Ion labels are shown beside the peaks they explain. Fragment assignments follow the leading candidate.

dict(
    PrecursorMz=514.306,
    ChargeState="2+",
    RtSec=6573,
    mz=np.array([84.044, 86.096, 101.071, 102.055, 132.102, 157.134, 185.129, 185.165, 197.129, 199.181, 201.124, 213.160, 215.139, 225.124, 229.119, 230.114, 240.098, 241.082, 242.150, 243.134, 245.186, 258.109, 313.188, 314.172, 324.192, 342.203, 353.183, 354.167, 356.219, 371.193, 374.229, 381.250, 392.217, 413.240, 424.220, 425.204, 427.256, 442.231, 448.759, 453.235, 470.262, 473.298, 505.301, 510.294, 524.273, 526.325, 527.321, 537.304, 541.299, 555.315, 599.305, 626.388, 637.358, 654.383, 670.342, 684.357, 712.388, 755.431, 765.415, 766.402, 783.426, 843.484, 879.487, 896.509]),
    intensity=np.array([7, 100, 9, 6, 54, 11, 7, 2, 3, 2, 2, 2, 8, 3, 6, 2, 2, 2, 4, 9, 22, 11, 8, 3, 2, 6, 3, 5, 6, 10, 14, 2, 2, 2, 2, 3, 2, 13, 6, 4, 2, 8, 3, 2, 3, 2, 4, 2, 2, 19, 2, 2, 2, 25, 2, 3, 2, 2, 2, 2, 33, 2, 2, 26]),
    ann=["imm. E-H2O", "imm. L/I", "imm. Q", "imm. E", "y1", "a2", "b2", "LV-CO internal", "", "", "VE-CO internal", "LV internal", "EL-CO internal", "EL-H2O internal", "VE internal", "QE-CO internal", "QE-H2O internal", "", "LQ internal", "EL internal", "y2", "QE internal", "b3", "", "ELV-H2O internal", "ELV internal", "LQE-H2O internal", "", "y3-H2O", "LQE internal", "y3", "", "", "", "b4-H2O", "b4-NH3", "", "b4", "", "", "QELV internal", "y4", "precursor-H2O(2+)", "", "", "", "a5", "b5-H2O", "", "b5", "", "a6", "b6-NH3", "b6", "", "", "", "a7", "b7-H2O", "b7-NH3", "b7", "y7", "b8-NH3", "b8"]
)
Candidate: ALQELVELI
Confidence: 99%
Modified residues: none
Monoisotopic mass: 1026.5961 Da
Share of listed intensity explained: 90%
Cleavages seen: 7 of 8
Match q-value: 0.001
Source protein: Polyadenylate-binding protein-interacting protein 1 (PAIP1, Q9H074)
Precursor neutral mass: 1026.597 Da
Order not fixed by the main ion series: A1-L2

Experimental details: The sample was obtained from Homo sapiens. No enzymatic digestion preceded the measurement of these peptides. Instrument: Orbitrap Fusion (fragmentation by HCD).